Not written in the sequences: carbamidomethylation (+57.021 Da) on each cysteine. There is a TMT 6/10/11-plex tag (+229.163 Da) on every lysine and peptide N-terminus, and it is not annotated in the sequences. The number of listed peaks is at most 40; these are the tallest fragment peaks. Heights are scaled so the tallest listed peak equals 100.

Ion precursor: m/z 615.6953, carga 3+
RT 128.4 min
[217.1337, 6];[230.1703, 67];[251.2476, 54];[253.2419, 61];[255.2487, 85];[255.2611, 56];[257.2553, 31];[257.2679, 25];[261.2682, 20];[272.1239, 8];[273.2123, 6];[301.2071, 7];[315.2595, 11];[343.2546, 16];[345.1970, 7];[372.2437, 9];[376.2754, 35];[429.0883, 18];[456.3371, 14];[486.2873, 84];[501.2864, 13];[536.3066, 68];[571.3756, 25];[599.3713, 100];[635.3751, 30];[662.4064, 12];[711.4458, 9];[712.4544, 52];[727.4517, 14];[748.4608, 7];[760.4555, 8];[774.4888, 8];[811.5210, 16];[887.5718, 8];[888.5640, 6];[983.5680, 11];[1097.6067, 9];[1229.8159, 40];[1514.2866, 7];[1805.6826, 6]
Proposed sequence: AANILVGDNLVCK (secure, 99%)
Matched intensity: 50%; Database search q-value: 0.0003
What each peak is:
[217.1337, 6] [none];[230.1703, 67] [tag ion];[251.2476, 54] [none];[253.2419, 61] [none];[255.2487, 85] [none];[255.2611, 56] [none];[257.2553, 31] [none];[257.2679, 25] [none];[261.2682, 20] [none];[272.1239, 8] [VGD internal];[273.2123, 6] [a1];[301.2071, 7] [b1];[315.2595, 11] [none];[343.2546, 16] [none];[345.1970, 7] [none];[372.2437, 9] [b2];[376.2754, 35] [y1];[429.0883, 18] [none];[456.3371, 14] [none];[486.2873, 84] [b3];[501.2864, 13] [none];[536.3066, 68] [y2];[571.3756, 25] [a4];[599.3713, 100] [b4];[635.3751, 30] [y3];[662.4064, 12] [none];[711.4458, 9] [none];[712.4544, 52] [b5];[727.4517, 14] [none];[748.4608, 7] [y4];[760.4555, 8] [none];[774.4888, 8] [none];[811.5210, 16] [b6];[887.5718, 8] [none];[888.5640, 6] [none];[983.5680, 11] [b8];[1097.6067, 9] [b9];[1229.8159, 40] [none];[1514.2866, 7] [none];[1805.6826, 6] [none]

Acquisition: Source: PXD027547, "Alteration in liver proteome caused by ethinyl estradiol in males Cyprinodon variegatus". The sample was sourced from Cyprinodon variegatus. Recorded for this sample: run type: fraction series; material: liver; sex: male; TMT mix: 5 ethinyl estradiol 100 ng/L pools and 5 solvent control (DMSO) pools; time: 7 days exposure. Proteolysis was carried out with trypsin. Instrument for these spectra: LTQ Orbitrap Elite.